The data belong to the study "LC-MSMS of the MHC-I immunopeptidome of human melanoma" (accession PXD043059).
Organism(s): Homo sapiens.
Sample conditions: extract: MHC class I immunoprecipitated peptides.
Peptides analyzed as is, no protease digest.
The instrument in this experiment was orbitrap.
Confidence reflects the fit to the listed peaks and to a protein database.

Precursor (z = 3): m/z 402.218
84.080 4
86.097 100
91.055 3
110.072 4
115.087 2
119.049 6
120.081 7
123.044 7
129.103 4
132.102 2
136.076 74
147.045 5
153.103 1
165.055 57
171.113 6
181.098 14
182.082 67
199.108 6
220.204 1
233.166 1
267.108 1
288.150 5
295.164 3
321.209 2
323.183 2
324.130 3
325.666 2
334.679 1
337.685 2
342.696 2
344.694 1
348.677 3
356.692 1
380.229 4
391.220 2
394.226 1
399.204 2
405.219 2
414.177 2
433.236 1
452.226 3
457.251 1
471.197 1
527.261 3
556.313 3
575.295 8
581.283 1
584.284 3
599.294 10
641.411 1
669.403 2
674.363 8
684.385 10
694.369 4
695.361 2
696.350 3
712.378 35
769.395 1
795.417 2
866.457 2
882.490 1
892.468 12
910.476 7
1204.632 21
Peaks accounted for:
84.080 immonium K-NH3
86.097 immonium L/I
110.072 immonium H
120.081 immonium F
136.076 immonium Y
171.113 int(PT-CO)
181.098 int(PT-H2O)
182.082 y1
199.108 int(PT)
267.108 int(HE)
295.164 y2
323.183 b3
324.130 int(GHE)
356.692 b6(2+)
405.219 b7(2+)
414.177 int(HEF)
452.226 b4
471.197 int(GHEF)
527.261 int(HEFI)
581.283 b5-H2O
599.294 b5
684.385 a6
694.369 b6-H2O
712.378 b6
882.490 a8
892.468 b8-H2O
910.476 b8
1204.632 prec
Best match: KGHEFIPTLY
Probability: 99%
Could also be: none found
PTMs: none
Molecular formula: C58H85N13O15
Calculated monoisotopic mass: 1203.6288 Da
Matched intensity: 72%
Cleavages seen: 7 of 9
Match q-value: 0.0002